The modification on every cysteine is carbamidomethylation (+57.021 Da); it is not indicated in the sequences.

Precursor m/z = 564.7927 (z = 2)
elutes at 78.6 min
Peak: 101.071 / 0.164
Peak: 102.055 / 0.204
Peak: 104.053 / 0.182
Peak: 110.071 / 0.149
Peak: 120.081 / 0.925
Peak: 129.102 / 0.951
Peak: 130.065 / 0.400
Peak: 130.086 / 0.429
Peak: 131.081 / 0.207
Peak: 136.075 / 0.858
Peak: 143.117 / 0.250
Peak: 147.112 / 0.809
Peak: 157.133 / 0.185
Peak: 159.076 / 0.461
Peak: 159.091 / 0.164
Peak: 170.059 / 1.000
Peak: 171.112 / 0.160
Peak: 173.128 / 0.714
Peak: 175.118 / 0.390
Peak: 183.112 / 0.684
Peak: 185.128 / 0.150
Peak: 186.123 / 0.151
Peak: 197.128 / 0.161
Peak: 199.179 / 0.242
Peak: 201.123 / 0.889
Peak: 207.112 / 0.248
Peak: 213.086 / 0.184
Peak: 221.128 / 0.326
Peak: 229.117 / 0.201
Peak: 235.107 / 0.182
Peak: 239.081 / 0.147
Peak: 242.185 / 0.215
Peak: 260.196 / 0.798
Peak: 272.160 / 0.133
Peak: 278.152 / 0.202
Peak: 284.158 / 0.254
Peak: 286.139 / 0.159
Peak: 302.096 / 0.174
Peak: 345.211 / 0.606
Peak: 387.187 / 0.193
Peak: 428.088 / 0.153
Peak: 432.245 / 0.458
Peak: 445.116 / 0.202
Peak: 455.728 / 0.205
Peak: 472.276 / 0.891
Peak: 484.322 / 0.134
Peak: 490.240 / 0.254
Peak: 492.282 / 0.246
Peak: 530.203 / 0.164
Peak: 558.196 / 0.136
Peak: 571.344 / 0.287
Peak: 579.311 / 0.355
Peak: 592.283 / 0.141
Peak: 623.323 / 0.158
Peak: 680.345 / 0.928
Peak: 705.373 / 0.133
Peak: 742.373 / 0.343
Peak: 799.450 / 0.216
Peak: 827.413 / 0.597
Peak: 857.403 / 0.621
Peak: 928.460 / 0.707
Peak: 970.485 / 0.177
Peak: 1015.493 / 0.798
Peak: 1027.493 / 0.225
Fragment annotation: 147.112 -> y1 +K, 278.152 -> y2 +M, 492.282 -> y4 +TL, 623.323 -> y5 +M, 680.345 -> y6 +G, 827.413 -> y7 +F, 928.460 -> y8 +T, 1015.493 -> y9 +S, 201.123 -> b2 +IS, 129.102 -> y1-H2O, 130.086 -> y1-NH3, 455.728 -> y8-H2O^2, 183.112 -> b2-H2O, 284.158 -> b3-H2O, 173.128 -> a2, 104.053 -> imm(M), 120.081 -> imm(F)
Suggested sequence: ISTFGMTLMK
Estimated probability: 99%
Molecular formula: C50H85N11O14S2 | Backbone bonds with an ion: 8 of 9 | Order taken from the database: T7-L8

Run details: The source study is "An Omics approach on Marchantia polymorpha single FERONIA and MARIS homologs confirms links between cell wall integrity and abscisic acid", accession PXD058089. Species: Marchantia polymorpha. Sample conditions: run type: fraction series; material: thallus with rhizoids; pooled conditions: Tak-1, Tak-2, Mpfer-1, Mpmri-1; extract: strong cation exchange fractionation; fraction: SCX fraction 7. Digest: trypsin. Fragmentation: HCD; instrument: Q Exactive Plus.